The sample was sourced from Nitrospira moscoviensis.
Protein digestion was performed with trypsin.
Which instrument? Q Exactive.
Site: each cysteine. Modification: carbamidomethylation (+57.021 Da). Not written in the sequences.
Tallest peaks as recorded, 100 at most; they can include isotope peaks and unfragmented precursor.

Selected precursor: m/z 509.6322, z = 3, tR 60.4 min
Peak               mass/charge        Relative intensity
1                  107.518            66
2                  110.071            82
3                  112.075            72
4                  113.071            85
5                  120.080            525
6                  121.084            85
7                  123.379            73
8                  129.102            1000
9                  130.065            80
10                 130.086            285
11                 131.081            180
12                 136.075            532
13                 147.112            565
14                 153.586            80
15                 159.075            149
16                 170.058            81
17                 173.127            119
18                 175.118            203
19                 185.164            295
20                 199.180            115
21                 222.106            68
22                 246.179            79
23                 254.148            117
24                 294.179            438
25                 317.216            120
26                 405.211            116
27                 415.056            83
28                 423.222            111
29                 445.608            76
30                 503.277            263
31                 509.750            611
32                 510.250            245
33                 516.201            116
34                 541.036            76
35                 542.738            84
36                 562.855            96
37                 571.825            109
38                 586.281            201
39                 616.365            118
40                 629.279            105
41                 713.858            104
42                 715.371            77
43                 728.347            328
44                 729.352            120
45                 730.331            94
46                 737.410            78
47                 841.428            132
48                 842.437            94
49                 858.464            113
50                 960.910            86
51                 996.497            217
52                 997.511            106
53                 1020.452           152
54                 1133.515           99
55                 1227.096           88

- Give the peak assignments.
  147.112 is y1 +K; 246.179 is y2 +V; 317.216 is y3 +A; 503.277 is y5 +AD; 616.365 is y6 +L; 858.464 is y8 +NQ; 571.825 is y11^2 +KGV; 159.075 is b2 +AS; 129.102 is y1-H2O; 130.086 is y1-NH3; 841.428 is y8-NH3; 254.148 is b3-H2O; 131.081 is a2; 842.437 is y8-NH3 M+1

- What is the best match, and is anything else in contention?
    ASILKGVNQLADAVK: almost certain, 99%

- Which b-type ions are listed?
  b2.